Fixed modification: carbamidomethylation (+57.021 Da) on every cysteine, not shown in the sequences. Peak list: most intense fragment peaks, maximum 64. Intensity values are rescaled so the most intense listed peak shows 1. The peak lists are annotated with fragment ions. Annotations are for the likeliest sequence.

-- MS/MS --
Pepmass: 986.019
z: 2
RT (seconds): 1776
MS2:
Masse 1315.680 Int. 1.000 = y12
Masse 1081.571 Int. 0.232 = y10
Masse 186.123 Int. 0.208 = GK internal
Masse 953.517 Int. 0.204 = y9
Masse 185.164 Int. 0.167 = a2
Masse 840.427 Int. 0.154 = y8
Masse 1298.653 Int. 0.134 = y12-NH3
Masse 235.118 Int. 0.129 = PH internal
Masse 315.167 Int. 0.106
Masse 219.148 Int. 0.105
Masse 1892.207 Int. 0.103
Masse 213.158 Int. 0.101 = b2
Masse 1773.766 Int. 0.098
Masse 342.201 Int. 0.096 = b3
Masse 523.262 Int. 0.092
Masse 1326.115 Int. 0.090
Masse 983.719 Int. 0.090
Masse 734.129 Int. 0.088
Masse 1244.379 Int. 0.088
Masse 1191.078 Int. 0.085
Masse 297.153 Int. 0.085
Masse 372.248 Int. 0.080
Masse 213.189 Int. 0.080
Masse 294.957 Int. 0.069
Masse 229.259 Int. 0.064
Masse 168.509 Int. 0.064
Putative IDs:
1. VIEEGKPHQIAAAFTFGR, probability 90%
Modifications: none | Molecular formula: C90H139N25O25 | Calculated monoisotopic mass: 1970.0374 Da | Share of listed intensity explained: 64% | Backbone bonds with an ion: 6 of 17 | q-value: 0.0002 | Organism: Flavobacterium johnsoniae

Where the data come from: Taxonomy: Flavobacterium johnsoniae UW101. Sample details: strain: UW101; material: soluble fraction; extract: SDS-PAGE gel bands, trypsin digest. Digestion enzyme: trypsin. Which instrument? Orbitrap Fusion Lumos.